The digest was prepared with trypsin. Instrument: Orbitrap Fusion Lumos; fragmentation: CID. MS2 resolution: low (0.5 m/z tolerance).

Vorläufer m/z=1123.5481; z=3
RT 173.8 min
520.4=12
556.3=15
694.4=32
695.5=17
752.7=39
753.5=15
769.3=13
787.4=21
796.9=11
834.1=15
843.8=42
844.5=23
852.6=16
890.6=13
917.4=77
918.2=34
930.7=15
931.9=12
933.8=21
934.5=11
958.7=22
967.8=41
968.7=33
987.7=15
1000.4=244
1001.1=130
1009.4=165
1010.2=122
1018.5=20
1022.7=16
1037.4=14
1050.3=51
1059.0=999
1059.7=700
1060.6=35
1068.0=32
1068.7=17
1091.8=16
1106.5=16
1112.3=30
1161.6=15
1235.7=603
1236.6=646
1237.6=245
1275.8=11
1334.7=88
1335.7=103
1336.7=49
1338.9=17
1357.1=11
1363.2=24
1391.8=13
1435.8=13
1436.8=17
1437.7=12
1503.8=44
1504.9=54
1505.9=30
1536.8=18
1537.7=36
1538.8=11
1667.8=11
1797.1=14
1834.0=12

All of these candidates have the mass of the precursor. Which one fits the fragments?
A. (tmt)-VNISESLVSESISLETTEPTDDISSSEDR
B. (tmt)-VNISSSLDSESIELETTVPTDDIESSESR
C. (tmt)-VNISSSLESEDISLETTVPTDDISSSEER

C.

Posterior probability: 0.99
Fragment assignments: 694.4 [y6], 695.5 [y6 13C], 933.8 [y17²⁺], 958.7 [b16-H2O²⁺], 967.8 [b16²⁺], 1009.4 [b17-H2O²⁺], 1059.0 [b18-H2O²⁺], 1059.7 [b8], 1060.6 [b8 13C], 1112.3 [y20²⁺], 1235.7 [y11], 1334.7 [y12], 1503.8 [b12]